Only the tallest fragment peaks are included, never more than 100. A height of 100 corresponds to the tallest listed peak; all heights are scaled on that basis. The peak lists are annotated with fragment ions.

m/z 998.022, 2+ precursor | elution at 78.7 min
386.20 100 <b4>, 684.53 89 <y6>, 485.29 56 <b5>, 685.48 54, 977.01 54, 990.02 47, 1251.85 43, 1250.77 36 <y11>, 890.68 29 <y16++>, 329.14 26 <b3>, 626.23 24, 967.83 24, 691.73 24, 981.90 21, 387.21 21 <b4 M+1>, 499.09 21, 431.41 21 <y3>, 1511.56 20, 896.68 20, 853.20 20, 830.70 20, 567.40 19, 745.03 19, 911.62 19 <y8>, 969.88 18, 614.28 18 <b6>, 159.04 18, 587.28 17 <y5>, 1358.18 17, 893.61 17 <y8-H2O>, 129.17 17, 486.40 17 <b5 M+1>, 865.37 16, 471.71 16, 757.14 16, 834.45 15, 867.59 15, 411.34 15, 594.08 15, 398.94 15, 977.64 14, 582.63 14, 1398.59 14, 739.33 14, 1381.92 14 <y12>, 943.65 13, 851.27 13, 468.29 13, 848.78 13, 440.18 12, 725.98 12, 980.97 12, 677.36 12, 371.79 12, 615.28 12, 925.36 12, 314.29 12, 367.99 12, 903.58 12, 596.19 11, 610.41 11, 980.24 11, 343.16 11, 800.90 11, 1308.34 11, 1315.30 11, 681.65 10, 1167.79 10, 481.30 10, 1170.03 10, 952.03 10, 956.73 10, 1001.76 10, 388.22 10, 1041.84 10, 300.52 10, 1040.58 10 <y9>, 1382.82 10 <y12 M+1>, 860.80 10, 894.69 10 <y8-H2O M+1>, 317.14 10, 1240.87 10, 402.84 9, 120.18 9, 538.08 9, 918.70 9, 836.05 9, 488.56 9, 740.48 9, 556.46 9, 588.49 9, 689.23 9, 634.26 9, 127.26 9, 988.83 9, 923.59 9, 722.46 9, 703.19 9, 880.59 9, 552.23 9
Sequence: [Carbamyl]-GDLGVEMPLEQVPGVQKR 90%
Modifications: carbamylation on the N-terminus | Share of listed intensity explained: 29% | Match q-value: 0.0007 | Source protein: Pyruvate kinase (pyk, A0A1S1P7P5) | Residues: 242-259 | Organism: Methylorubrum extorquens | Order not shown by the fragments: G1-D2, P8-L9, Q11-V12, G14-V15, Q16-R18

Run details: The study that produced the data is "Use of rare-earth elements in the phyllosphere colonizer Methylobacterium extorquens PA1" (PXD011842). Origin (species): Methylorubrum extorquens PA1. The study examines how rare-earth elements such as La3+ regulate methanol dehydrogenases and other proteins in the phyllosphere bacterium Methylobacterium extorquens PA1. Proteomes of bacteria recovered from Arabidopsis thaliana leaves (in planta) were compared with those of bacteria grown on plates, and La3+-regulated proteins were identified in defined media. Sample details: strain: PA1; material: bacterial cells. The protein sample was treated with trypsin for digestion. Spectra from Orbitrap Fusion, fragmentation method HCD. Fragment masses are of low resolution, good to about 0.5 m/z.